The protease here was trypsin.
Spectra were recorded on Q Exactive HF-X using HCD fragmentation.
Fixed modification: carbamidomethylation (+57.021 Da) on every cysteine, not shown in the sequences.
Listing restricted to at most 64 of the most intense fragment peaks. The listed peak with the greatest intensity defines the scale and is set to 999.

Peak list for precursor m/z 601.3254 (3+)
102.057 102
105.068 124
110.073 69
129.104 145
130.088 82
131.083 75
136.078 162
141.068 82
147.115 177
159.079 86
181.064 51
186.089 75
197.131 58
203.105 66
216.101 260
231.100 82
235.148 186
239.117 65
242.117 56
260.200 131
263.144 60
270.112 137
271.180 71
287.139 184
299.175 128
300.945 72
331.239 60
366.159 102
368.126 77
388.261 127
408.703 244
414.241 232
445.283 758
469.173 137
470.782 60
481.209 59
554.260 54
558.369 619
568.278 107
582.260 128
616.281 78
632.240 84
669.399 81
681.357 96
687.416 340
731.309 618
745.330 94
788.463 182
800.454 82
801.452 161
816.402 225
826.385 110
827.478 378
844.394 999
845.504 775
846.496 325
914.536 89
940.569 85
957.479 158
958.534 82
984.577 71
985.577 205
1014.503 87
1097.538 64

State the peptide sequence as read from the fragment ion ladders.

The precursor at m/z 601.3254, charge 3+, has a neutral mass of 1800.954 Da.

Reading the y ions from the C-terminus, with water plus a proton (19.018) as the start:
y1 147.115: +128.097 = K
y2 260.200: +113.085 = L/I
y3 331.239: +71.039 = A
y4 388.261: +57.022 = G
y5 445.283: +57.022 = G
y6 558.369: +113.086 = L/I
y7 687.416: +129.047 = E
y8 788.463: +101.047 = T
Beyond the last y ion, up to the whole peptide (MH+): 1013.50 = unidentified residues

b series | from N-terminus | start H+ (1.007):
b2 263.144: +262.137 = a mass that would fit V + Y
b(n) 616.281: +353.137 = unidentified residues
b(n) 731.309: +115.028 = D
b(n) 844.394: +113.085 = L/I
b(n) 957.479: +113.085 = L/I
b(n) 1014.503: +57.024 = G

Reading, N- to C-terminus: <262.137><353.137>DLLGTELGGALK (unresolved stretches are given as masses). L = Leu or Ile.

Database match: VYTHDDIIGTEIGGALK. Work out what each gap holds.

262.137 Da is VY, whose residues add up to 262.132.
353.137 Da is THD, whose residues add up to 353.134.
Whole peptide: calculated 1800.926 Da, measured 1800.954.

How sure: very strong, 99%
Annotation: 844.394 = b7, 445.283 = y5, 558.369 = y6, 731.309 = b6, 827.478 = y9-H2O, 687.416 = y7, 414.241 = y9-H2O^2, 816.402 = a7, 235.148 = a2, 788.463 = y8, 147.115 = y1, 136.078 = imm. Y, 957.479 = b8, 129.104 = y1-H2O, 469.173 = int. THDD, 260.200 = y2, 299.175 = int. IGGA, 388.261 = y4, 826.385 = b7-H2O, 102.057 = imm. E, 366.159 = b6^2, 1014.503 = b9, 159.079 = int. GT, 130.088 = y1-NH3, 231.100 = int. TE, 141.068 = int. GT-H2O, 669.399 = y7-H2O, 616.281 = b5, 368.126 = int. HDD, 131.083 = int. GT-CO, 186.089 = int. GGA, 110.073 = imm. H, 203.105 = int. TE-CO, 239.117 = int. TH, 1097.538 = b10-H2O, 470.782 = y10-H2O^2, 331.239 = y3, 263.144 = b2, 481.209 = int. HDDI